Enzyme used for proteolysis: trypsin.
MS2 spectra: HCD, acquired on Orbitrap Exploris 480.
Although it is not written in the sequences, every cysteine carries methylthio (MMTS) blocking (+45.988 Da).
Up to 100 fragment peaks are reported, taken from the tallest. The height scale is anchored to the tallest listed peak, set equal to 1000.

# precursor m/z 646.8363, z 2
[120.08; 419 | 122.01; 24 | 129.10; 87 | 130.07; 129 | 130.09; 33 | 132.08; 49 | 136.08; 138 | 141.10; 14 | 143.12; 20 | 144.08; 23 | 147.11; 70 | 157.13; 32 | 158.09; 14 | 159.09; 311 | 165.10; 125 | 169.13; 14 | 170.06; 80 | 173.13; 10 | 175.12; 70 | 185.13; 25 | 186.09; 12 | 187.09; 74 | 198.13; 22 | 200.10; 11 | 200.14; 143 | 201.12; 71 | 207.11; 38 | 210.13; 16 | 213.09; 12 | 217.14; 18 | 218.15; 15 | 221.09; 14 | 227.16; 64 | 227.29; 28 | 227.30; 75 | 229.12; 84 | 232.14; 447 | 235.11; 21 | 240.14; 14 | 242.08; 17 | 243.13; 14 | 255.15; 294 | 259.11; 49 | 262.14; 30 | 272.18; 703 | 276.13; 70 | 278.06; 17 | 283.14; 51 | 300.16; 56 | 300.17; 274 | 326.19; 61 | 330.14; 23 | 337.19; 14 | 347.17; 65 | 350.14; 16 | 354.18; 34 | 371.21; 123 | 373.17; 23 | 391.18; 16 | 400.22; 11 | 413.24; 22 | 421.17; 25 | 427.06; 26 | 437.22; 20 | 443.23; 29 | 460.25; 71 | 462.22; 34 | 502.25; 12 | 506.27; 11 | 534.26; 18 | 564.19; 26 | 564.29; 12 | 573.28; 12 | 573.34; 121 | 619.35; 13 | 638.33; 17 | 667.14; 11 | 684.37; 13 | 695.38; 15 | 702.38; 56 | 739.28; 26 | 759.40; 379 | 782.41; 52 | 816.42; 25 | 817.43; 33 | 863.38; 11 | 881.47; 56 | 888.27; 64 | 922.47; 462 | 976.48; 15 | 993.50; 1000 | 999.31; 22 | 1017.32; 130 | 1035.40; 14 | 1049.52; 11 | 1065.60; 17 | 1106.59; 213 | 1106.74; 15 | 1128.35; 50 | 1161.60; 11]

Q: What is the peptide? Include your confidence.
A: WLAYGEIIN(deam)GR
Estimated confidence: 99%

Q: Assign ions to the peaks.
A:
136.08: imm. Y
157.13: internal LA-CO
158.09: y(1)-NH3+
159.09: imm. W
175.12: y(1)+
185.13: internal LA
201.12: internal IN(deam)-CO
207.11: internal AY-CO
221.09: internal YG
229.12: internal IN(deam)
232.14: y(2)+
235.11: internal AY
243.13: internal EI
272.18: a(2)+
300.16: internal GEI
300.17: b(2)+
330.14: y(3)-NH3+
347.17: y(3)+
350.14: internal YGE
371.21: b(3)+
413.24: internal GEII
421.17: internal AYGE
443.23: y(4)-NH3+
460.25: y(4)+
573.34: y(5)+
638.33: prec-NH3++
684.37: y(6)-H2O+
702.38: y(6)+
759.40: y(7)+
922.47: y(8)+
976.48: y(9)-NH3+
993.50: y(9)+
1106.59: y(10)+

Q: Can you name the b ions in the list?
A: b2 and b3.

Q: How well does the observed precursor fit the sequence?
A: +1.5 ppm, based on a calculated m/z of 646.8353.

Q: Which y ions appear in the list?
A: y1, y2, y3, y4, y5, y6, y7, y8, y9 and y10.

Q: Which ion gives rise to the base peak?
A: The annotation at m/z 993.50 is y(9)+, which stands for the last 9 residues (AYGEIINGR), charge 1+.